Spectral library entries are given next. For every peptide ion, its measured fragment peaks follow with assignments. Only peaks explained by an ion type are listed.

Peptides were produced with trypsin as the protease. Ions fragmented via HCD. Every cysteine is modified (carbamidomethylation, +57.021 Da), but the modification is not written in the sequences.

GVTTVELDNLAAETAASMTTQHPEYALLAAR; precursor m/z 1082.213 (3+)
228.135  658 (int. NL) / 240.135  1136 (b(3)-H2O+) / 258.145  743 (b(3)+) / 317.192  726 (y(3)+) / 341.183  3838 (b(4)-H2O+) / 343.162  1108 (int. LDN) / 359.193  1161 (b(4)+) / 440.251  1851 (b(5)-H2O+)
614.397  1105 (y(6)+) / 777.467  685 (y(7)+) / 880.439  707 (y(16)++) / 915.958  699 (y(17)++) / 966.484  1125 (y(18)++) / 1003.558  10000 (y(9)+) / 1031.002  1309 (y(19)++) / 1042.532  803 (b(10)+)
1066.521  2737 (y(20)++) / 1102.054  1801 (y(21)++) / 1140.620  3496 (y(10)+) / 1158.583  1721 (y(22)++) / 1268.689  1611 (y(11)+) / 1273.133  1678 (y(24)++) / 1329.669  825 (y(25)++) / 1369.725  1332 (y(12)+)
1370.721  1471 (y(12)+ isotope) / 1385.680  1273 (y(26)-NH3++) / 1394.183  906 (y(26)++) / 1443.715  685 (y(27)++) / 1470.785  2078 (y(13)+) / 1601.814  1090 (y(14)+) / 1688.850  2362 (y(15)+) / 1759.885  1422 (y(16)+)
1830.932  1375 (y(17)+) / 1931.944  834 (y(18)+)
Probability: 99%